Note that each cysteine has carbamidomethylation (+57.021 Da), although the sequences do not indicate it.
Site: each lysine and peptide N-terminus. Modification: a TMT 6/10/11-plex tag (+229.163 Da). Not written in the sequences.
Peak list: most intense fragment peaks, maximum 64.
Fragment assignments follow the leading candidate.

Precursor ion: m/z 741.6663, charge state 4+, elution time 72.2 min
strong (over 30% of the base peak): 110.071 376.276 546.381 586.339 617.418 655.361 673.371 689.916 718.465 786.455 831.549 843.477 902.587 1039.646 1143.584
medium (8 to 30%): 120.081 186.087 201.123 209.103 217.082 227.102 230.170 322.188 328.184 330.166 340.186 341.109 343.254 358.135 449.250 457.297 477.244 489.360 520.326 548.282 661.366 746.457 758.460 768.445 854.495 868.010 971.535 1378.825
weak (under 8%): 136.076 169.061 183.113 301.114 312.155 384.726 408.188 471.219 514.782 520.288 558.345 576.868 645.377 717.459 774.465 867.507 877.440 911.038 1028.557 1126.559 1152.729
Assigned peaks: 376.276 y1, 489.360 y2, 546.381 y3, 617.418 y4, 718.465 y5, 831.549 y6, 902.587 y7, 1039.646 y8, 520.326 y8++, 1152.729 y9, 576.868 y9++, 1378.825 y11, 689.916 y11++, 746.457 y12++, 854.495 y14++, 911.038 y15++, 343.254 b1, 457.297 b2, 586.339 b3, 673.371 b4, 786.455 b5, 843.477 b6, 971.535 b7, 1028.557 b8, 1143.584 b9, 655.361 b4-H2O, 768.445 b5-H2O, 1126.559 b9-NH3, 558.345 a3, 645.377 a4, 758.460 a5, 183.113 internal SI-H2O, 186.087 internal GQ, 201.123 internal SI, 209.103 internal HA, 217.082 internal ES, 227.102 internal PE, 301.114 internal QGD, 312.155 internal ESI-H2O, 322.188 internal LHA, 330.166 internal ESI, 340.186 internal ELP, 358.135 internal GQGD, 477.244 internal PELH, 548.282 internal PELHA, 661.366 internal PELHAL, 110.071 immonium H, 230.170 whole tag
Assignment: INESIGQGDLSELPELHALTAGLK
Probability: 99%
Chemical formula: C125[13C]8H221N31[15N]2O42
Calculated mass: 2962.6381 Da
Neutral mass: 2962.636 Da

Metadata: organism=Mus musculus. Sample details: strain: C57BL/6N; sex: male and female mixed in TMT set. The peptides come from proteins digested with trypsin. MS/MS on Orbitrap Exploris 240, fragmentation by HCD.